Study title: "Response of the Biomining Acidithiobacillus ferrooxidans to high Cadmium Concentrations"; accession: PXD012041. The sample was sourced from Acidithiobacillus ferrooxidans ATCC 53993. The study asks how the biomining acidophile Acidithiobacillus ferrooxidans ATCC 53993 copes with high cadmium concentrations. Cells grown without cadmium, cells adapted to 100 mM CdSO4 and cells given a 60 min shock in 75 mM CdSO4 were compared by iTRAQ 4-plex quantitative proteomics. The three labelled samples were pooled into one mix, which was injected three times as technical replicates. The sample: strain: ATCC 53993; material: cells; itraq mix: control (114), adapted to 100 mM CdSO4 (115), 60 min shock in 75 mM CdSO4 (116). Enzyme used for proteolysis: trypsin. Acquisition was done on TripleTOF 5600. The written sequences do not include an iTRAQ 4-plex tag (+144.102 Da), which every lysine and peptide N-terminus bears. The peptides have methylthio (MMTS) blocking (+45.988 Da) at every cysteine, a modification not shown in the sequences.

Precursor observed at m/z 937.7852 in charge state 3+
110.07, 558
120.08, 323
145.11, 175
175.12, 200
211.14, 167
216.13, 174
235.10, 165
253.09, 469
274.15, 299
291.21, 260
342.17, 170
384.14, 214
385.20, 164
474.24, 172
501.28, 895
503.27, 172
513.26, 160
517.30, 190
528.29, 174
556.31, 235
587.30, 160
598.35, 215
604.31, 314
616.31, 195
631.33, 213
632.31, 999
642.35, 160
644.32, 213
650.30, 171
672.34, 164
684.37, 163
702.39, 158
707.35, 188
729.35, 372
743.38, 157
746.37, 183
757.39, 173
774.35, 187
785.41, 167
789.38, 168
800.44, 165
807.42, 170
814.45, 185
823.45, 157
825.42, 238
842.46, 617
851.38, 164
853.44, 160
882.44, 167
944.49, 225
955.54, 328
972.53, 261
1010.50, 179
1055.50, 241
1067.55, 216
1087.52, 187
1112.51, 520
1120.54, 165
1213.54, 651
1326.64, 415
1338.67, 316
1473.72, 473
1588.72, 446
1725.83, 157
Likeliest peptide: ELNMPIIMHDFLTGGFCANTGLAR - very strong, 99%
Mods: only the fixed ones
Formula: C120[13C]3H195N32[15N]O34S4
Mass error: -5.7 ppm
Explained intensity: 56%
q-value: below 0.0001
Species: Acidithiobacillus ferrooxidans
Order taken from the database: L2-N3, P5-I6, M8-H9, G14-F16, A18-N19, T20-A23
Fragment annotation: y_1 175.12, y_5 517.30, y_7 702.39, y_8 851.38, y_11 1112.51, y_12 1213.54, y_13 1326.64, y_14 1473.72, y_15 1588.72, b_1 274.15, b_3 501.28, b_4 632.31, b_6 842.46, b_7 955.54, b_10 1338.67, b_11++ 743.38, b_17++ 1055.50, y_7-H2O 684.37, b_6-NH3 825.42, internal HD 253.09, internal MHD 384.14, internal PIIMHD 707.35, imm(H) 110.07, imm(F) 120.08, intact tag 145.11